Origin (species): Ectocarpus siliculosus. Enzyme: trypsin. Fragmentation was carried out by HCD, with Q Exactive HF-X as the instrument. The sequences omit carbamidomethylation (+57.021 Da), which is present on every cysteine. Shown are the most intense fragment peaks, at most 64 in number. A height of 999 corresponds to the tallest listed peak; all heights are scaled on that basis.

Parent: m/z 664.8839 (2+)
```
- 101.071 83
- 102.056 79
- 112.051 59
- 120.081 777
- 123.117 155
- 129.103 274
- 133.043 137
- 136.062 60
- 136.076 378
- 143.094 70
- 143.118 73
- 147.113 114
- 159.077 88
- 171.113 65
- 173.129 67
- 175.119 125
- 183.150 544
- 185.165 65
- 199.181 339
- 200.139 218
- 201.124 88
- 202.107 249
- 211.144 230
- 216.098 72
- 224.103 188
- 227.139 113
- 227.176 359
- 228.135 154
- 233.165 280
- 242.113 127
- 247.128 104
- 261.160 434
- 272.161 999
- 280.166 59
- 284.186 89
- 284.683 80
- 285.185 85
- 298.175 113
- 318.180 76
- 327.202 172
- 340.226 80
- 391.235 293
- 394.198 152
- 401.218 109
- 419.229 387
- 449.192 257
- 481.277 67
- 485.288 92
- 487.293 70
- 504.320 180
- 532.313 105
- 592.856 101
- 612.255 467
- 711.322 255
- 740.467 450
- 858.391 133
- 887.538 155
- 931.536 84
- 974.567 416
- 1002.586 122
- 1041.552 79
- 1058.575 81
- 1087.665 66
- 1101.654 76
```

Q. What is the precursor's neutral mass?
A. Subtract 1.00728 from the m/z and multiply the result by 2: 1327.753 Da.

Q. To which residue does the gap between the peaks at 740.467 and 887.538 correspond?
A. The residue mass of phenylalanine (F) is 147.068, which matches the gap of 147.071.

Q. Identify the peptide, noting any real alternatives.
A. GSPISFPLNGVIK
Confidence in the match: high, 99%

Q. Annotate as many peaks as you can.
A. 147.113 = y(1), 740.467 = y(7), 887.538 = y(8), 974.567 = y(9), 592.856 = y(11)²⁺, 242.113 = b(3), 129.103 = y(1)-H2O, 224.103 = b(3)-H2O, 120.081 = imm. F

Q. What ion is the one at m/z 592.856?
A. The peak at m/z 592.856 is assigned to y(11)²⁺, which represents the last 11 residues (PISFPLNGVIK), charge 2+.

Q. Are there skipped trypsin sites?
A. The peptide contains none.

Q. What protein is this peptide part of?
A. peptidylprolyl isomerase (FKB5, D7FR20), residues 194 to 206.